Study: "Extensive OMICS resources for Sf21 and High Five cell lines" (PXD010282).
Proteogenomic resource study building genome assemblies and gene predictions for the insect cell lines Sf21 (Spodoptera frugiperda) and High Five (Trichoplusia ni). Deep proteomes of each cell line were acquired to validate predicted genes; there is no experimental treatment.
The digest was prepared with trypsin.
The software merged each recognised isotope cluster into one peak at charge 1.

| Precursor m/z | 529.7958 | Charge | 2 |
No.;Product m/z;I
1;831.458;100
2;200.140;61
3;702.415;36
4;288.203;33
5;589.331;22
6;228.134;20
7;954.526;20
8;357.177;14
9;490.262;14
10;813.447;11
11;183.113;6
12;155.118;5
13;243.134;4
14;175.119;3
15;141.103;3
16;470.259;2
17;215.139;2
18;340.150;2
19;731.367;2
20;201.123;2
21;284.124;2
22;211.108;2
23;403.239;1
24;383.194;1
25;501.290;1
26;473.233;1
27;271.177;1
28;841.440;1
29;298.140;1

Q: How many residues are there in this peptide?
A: The peptide has 9 residues.

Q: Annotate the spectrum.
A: 175.119: y1 +R, 288.203: y2 +L, 490.262: y4 +SD, 589.331: y5 +V, 702.415: y6 +L, 831.458: y7 +E, 228.134: b2 +NI, 357.177: b3 +E, 470.259: b4 +L, 271.177: y2-NH3, 473.233: y4-NH3, 813.447: y7-H2O, 211.108: b2-NH3, 340.150: b3-NH3, 200.140: a2, 215.139: IE-CO internal, 243.134: IE internal

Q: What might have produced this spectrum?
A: NIELVSDLR
Certainty: confident

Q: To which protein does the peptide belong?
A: Nesprin-1-like isoform X1 (LOC113497210, A0A7E5VVT2, Trichoplusia ni), residues 9577 to 9585.

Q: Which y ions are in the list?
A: y1, y2, y4, y5, y6 and y7.

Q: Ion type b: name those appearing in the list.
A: b2, b3 and b4.

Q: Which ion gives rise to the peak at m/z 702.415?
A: m/z 702.415 is y6: the last 6 residues (LVSDLR), charge 1+.